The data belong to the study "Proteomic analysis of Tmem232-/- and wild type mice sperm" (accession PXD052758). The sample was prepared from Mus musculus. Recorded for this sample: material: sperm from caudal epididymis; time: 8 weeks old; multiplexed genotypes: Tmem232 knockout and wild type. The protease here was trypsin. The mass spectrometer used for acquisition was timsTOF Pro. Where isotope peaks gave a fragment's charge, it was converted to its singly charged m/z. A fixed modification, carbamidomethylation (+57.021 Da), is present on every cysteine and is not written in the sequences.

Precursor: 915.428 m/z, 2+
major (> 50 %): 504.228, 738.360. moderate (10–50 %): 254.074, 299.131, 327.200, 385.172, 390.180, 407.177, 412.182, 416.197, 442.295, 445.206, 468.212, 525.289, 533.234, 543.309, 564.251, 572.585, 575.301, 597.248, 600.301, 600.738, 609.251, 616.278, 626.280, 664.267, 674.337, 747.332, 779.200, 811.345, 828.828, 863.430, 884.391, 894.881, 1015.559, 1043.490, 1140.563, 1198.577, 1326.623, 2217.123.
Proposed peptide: DSSITQ(+0.98)GPSFAYGELEK
Posterior probability: 0.75
Alternative assignments: other [0.25]
Neutral mass: 1828.841 Da
Annotated peaks:
  575.301 y5
  738.360 y6
  1043.490 y9
  1140.563 y10
  1326.623 y12
  504.228 b5
  385.172 b4-H2O